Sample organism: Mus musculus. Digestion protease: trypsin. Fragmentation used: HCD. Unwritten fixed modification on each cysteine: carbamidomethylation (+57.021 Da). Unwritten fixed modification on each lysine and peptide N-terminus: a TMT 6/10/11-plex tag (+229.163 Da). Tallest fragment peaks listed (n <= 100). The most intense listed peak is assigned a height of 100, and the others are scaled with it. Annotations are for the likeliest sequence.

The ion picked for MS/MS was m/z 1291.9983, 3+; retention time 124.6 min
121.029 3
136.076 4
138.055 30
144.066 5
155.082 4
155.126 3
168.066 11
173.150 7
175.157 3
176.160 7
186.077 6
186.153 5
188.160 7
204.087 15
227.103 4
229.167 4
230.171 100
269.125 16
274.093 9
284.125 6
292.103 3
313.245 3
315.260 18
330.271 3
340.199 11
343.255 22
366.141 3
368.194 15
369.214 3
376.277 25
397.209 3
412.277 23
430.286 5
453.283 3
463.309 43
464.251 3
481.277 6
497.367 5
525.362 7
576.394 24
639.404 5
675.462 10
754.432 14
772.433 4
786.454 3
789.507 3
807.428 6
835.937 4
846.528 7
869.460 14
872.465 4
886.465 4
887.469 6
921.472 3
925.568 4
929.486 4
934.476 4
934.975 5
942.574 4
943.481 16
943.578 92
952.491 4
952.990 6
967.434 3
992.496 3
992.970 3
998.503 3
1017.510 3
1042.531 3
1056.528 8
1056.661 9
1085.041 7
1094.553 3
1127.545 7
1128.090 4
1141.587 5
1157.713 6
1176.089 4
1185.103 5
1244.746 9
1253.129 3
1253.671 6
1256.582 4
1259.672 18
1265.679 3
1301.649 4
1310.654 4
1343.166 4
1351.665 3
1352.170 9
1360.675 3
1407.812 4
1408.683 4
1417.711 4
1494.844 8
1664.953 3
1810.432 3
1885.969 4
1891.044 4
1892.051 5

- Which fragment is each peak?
  * 376.277 = y1 +K
* 463.309 = y2 +S
* 576.394 = y3 +I
* 675.462 = y4 +V
* 789.507 = y5 +N
* 846.528 = y6 +G
* 943.578 = y7 +P
* 1056.661 = y8 +L
* 1157.713 = y9 +T
* 1244.746 = y10 +S
* 1407.812 = y11 +Y
* 1494.844 = y12 +S
* 1664.953 = y14 +GL
* 1891.044 = y16 +PE
* 343.255 = b1 +I
* 967.434 = b6
* 925.568 = y7-H2O
* 412.277 = b2-H3PO4
* 525.362 = b3-H3PO4
* 639.404 = b4-H3PO4
* 754.432 = b5-H3PO4
* 869.460 = b6-H3PO4
* 998.503 = b7-H3PO4
* 1127.545 = b8-H3PO4
* 1256.582 = b9-H3PO4
* 807.428 = b10-H3PO4(2+)
* 835.937 = b11-H3PO4(2+)
* 886.465 = b12-H3PO4(2+)
* 1885.969 = b13-H3PO4
* 943.481 = b13-H3PO4(2+)
* 1056.528 = b15-H3PO4(2+)
* 1085.041 = b16-H3PO4(2+)
* 1141.587 = b17-H3PO4(2+)
* 1185.103 = b18-H3PO4(2+)
* 1360.675 = b21-H3PO4(2+)
* 315.260 = a1
* 155.082 = PG internal
* 227.103 = PE internal
* 269.125 = PGN internal
* 284.125 = PEG internal
* 368.194 = PGNV internal
* 369.214 = TLPG internal
* 397.209 = PEGL internal
* 481.277 = PGNVI internal
* 136.076 = imm(Y)
* 230.171 = cleaved tag
* 1892.051 = y16 isotope

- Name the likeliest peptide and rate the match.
  IS[Phospho]LNDDEEEKGTNPEGLSYSTLPGNVISK - 99%

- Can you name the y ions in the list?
  y1, y2, y3, y4, y5, y6, y7, y8, y9, y10, y11, y12, y14 and y16.

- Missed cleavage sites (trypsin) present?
  The missed-cleavage count is 1, with no cut after K10.

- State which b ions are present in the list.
  b1 and b6.

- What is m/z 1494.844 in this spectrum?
  m/z 1494.844 is due to y12, that is, the last 12 residues (SYSTLPGNVISK), charge 1+.